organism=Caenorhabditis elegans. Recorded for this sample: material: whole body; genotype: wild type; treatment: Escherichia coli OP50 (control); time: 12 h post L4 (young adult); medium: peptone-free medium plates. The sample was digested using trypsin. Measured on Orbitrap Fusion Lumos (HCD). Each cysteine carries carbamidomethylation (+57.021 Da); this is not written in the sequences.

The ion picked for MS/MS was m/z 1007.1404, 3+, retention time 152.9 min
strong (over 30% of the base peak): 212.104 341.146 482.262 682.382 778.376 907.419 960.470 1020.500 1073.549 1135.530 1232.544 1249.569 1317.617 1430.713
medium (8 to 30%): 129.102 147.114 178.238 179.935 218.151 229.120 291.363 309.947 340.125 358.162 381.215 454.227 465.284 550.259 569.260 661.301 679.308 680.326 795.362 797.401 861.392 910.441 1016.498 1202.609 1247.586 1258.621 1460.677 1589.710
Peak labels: y1 +K 147.11, y2 +A 218.15, y3 +Y 381.22, y4 +T 482.26, y6 +SI 682.38, y7 +D 797.40, y8 +Y 960.47, y9 +I 1073.55, y10 +E 1202.61, y11 +D 1317.62, y12 +L 1430.71, b3 +N[Deamidated]SH 340.13, b5 +PI 550.26, b6 +E 679.31, b7 +V 778.38, b8 +E 907.42, b9 +I 1020.50, b10 +D 1135.53, b11 +N 1249.57, b13 +PN 1460.68, b14 +E 1589.71, b14 2+ 795.36, y1-H2O 129.10, b6-H2O 661.30, b11-NH3 1232.54, internal NP 212.10, internal EV 229.12, internal PNE 341.15, internal EVE 358.16, internal PNELD 569.26
Assignment: N[Deamidated]SHPIEVEIDNPNELDEIYDSITYAK (95%)
Modifications: deamidation on N1; Monoisotopic mass: 3018.3982 Da; Error: +0.4 ppm; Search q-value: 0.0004; Protein match: Puromycin-sensitive aminopeptidase (pam-1, Q4TT88); Precursor neutral mass: 3018.399 Da